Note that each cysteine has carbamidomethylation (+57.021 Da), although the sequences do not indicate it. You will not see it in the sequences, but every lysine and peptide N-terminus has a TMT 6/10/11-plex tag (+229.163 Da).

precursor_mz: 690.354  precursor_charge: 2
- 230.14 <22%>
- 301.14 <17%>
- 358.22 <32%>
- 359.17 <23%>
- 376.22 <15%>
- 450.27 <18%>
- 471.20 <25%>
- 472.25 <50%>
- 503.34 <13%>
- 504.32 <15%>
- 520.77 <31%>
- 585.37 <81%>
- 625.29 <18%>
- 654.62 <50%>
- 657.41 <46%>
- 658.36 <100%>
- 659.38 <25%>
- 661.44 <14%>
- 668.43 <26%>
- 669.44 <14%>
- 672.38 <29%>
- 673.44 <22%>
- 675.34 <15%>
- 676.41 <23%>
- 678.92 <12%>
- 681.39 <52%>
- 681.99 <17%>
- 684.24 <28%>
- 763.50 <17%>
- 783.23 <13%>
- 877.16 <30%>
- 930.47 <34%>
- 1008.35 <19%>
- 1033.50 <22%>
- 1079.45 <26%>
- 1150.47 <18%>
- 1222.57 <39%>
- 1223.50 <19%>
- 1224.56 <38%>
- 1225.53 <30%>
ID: AAMGVNMETAR
Assignment confidence: 98%
Not ruled out: none in contention
Mods: only the fixed ones
Measured neutral mass: 1378.693 Da
Peptide ends: one end was not made by the enzyme
Order taken from the database: G4-V5, N6-E8, T9-R11
Ions assigned: {"301.14": "b1", "503.34": "b3", "659.38": "b5", "681.39": "p-H2O 2+", "1008.35": "y9", "1033.50": "b8", "1079.45": "y10"}

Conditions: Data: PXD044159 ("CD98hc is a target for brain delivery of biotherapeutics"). Sample source (organism): Homo sapiens. The digest was prepared with trypsin. Acquired on Orbitrap Fusion with CID. Fragments were measured at unit resolution, so match them within 0.5 m/z.